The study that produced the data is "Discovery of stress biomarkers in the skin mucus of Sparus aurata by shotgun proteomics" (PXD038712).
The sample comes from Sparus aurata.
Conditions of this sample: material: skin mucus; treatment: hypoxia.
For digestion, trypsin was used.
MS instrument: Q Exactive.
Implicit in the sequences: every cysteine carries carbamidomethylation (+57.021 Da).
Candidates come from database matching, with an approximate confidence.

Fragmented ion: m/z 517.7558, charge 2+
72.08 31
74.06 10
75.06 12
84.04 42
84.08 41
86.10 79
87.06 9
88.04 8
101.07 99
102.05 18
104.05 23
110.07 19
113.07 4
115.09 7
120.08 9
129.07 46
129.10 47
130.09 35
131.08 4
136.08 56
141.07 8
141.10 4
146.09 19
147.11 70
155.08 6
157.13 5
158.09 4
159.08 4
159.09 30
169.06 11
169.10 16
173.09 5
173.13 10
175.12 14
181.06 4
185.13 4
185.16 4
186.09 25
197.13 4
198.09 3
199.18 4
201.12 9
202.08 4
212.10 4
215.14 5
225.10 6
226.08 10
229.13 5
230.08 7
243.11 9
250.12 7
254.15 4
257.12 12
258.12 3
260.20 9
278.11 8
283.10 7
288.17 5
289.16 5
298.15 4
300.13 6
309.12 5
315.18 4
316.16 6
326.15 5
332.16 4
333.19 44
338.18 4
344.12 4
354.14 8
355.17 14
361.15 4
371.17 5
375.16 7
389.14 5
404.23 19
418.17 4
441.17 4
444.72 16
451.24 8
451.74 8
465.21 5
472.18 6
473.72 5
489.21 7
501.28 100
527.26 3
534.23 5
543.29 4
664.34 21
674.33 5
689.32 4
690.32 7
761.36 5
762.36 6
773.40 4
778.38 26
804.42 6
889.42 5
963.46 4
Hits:
1) AGQNYPAWK (99%)
Modifications: none; Error: -1.0 ppm; Residues the ladder does not order: none
Annotation: 84.04 = immonium Q-NH3 | 84.08 = immonium K-NH3 | 87.06 = immonium N | 101.07 = a2 | 129.07 = b2 | 129.10 = y1-H2O | 130.09 = y1-NH3 | 136.08 = immonium Y | 141.10 = int(PA-CO) | 147.11 = y1 | 158.09 = int(GQ-CO) | 159.09 = immonium W | 169.10 = int(PA) | 186.09 = int(GQ) | 229.13 = a3 | 243.11 = int(QN) | 250.12 = int(NY-CO) | 257.12 = b3 | 258.12 = int(AW) | 278.11 = int(NY) | 300.13 = int(GQN) | 315.18 = y2-H2O | 316.16 = y2-NH3 | 332.16 = int(YPA) | 333.19 = y2 | 354.14 = b4-NH3 | 355.17 = int(PAW) | 371.17 = b4 | 375.16 = int(NYP) | 404.23 = y3 | 473.72 = y8-NH3^2 | 501.28 = y4 | 534.23 = b5 | 664.34 = y5 | 761.36 = y6-NH3 | 778.38 = y6 | 889.42 = y7-NH3 | 963.46 = y8